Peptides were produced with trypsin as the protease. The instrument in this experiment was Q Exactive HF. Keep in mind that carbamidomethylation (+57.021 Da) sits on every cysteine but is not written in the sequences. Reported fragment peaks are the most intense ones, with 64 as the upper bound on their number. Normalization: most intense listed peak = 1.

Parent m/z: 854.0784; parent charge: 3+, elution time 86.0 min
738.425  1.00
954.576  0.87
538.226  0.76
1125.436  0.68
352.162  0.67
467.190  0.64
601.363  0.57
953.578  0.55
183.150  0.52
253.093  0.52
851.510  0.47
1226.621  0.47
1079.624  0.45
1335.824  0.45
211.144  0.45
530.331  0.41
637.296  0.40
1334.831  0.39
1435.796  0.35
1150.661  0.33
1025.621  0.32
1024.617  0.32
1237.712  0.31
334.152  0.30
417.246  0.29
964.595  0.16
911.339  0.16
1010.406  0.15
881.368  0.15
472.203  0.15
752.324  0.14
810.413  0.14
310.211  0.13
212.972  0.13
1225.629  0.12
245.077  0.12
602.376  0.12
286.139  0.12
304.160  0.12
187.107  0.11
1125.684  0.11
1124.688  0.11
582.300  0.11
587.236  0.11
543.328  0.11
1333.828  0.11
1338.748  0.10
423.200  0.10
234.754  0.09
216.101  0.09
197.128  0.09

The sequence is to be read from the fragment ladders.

The precursor is at m/z 854.0784, its charge is 3+, and its neutral mass is 2559.213 Da.

The y series is read from the C-terminus and starts from water plus a proton (19.018):
y2 304.160: +285.142 = maybe E + R, or V + W; order not shown
y3 417.246: +113.086 = L/I
y4 530.331: +113.085 = L/I
y5 601.363: +71.032 = A
y6 738.425: +137.062 = H
y7 851.510: +113.085 = L/I
y8 964.595: +113.085 = L/I
y9 1079.624: +115.029 = D
y10 1150.661: +71.037 = A
y12 1338.748: +188.087 = maybe S + T; order not shown
y13 1435.796: +97.048 = P
What is left from the last y ion to MH+: 1124.42 = an open gap

The b-ion series, read from the N-terminus, with a start of 1.007 (one proton):
b 352.162: +351.155 = an open gap
b 467.190: +115.028 = D
b 538.226: +71.036 = A
b 637.296: +99.070 = V
b 752.324: +115.028 = D
b 881.368: +129.044 = E
b 1010.406: +129.038 = E
b 1125.436: +115.030 = D

Reading, N- to C-terminus: [gap 351.155]DAVDEEDP[gap 188.087]ADLLHALL[gap 285.142] (unresolved stretches are given as masses). L stands for leucine or isoleucine, which have the same mass.

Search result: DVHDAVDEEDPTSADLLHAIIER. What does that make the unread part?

351.155 Da is DVH, whose residues add up to 351.154.
188.087 Da is TS, whose residues add up to 188.080.
285.142 Da is ER, whose residues add up to 285.144.
The peptide's calculated mass is 2559.209 Da.

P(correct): 99%
Labelled peaks: 304.160 = y(2), 417.246 = y(3), 530.331 = y(4), 601.363 = y(5), 738.425 = y(6), 851.510 = y(7), 964.595 = y(8), 1079.624 = y(9), 1150.661 = y(10), 1338.748 = y(12), 1435.796 = y(13), 352.162 = b(3), 467.190 = b(4), 538.226 = b(5), 637.296 = b(6), 752.324 = b(7), 881.368 = b(8), 1010.406 = b(9), 1125.436 = b(10), 334.152 = b(3)-H2O, 187.107 = a(2), 245.077 = DE internal, 253.093 = HD internal, 286.139 = DAV internal, 423.200 = VHDA internal, 472.203 = PTSAD internal
Looks chimeric with: REAPQIDSVTGAPLVAPVTLASLPR, 3+, precursor 853.48. Ions: 543.328 = y(5), 582.300 = b(5), 810.413 = b(7), 953.578 = y(9), 1024.617 = y(10), 1333.828 = y(13)